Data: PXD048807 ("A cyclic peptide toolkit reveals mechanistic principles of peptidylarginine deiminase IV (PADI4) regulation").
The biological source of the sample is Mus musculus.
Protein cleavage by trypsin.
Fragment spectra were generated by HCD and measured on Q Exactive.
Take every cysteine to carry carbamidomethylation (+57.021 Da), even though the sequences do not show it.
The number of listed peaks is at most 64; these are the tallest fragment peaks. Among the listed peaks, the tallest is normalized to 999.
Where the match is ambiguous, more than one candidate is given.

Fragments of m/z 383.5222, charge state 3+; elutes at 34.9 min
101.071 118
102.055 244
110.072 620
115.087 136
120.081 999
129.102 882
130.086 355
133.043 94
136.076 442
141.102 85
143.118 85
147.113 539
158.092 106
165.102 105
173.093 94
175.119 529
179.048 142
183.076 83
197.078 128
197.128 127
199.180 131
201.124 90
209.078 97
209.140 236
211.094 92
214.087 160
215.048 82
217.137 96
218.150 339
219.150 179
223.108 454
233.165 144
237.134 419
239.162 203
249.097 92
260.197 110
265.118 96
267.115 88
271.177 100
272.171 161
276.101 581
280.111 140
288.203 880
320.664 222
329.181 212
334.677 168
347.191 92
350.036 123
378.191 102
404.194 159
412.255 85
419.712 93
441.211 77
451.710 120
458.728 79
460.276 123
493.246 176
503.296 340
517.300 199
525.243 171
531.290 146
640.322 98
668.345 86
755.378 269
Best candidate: VFM[+15.9949]SHQDLR
Assignment confidence: 0.99
Other candidates: none
Calculated mass: 1147.5444 Da
Error: +0.3 ppm
Bond coverage: 7 of 8
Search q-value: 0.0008
Observed mass: 1147.545 Da
Stretches of unproven order: Q6-D7
Interpreted peaks:
101.071: Q immonium
110.072: H immonium
120.081: F immonium
158.092: y1-NH3
175.119: y1
219.150: a2
271.177: y2-NH3
288.203: y2
334.677: y5++
378.191: y6++
419.712: y7-CH4SO++
451.710: y7++
493.246: y8-CH4SO++
525.243: y8++
531.290: y4
668.345: y5
755.378: y6